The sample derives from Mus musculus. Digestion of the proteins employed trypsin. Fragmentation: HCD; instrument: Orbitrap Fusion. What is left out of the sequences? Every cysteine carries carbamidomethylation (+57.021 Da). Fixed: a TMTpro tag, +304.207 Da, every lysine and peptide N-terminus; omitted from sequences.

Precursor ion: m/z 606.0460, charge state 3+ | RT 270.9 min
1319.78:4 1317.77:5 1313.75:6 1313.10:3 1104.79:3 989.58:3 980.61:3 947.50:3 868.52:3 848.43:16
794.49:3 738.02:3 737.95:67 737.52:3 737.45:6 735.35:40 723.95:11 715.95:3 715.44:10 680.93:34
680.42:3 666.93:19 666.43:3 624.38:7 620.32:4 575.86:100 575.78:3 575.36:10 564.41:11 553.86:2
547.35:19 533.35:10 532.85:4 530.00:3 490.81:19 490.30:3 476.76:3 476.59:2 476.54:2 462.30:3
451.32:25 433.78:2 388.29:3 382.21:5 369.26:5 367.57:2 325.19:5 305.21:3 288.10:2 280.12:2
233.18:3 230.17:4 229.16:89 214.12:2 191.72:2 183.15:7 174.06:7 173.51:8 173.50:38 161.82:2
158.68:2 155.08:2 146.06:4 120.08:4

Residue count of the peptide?
12 residues.

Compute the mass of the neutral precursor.
1815.116 Da; that is (m/z − 1.00728) times 3.

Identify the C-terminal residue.
Leucine or isoleucine (L/I)

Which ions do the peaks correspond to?
y2 +PL at 229.16, b1 +K at 737.52, b1^2 at 369.26, b2^2 +E at 433.78, b3^2 +G at 462.30, b4 +G at 980.61, b4^2 at 490.81, b5^2 +L at 547.35, b6^2 +G at 575.86, b7^2 +P at 624.38, b8^2 +L at 680.93, b9^2 +N at 737.95, b10^2 +I at 794.49, internal GP at 155.08, internal PLN at 325.19, internal GPLN at 382.21, cleaved tag at 305.21

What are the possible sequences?
KEGGLGPLNIPL
ID confidence: almost certain

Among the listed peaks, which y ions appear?
y2.

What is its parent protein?
Peroxiredoxin-2 (Prdx2, Q61171), residues 92 to 103.

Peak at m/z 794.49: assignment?
m/z 794.49 is labelled b10^2, which refers to the first 10 residues (KEGGLGPLNI), charge 2+.

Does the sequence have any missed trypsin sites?
After K1; 1 in total.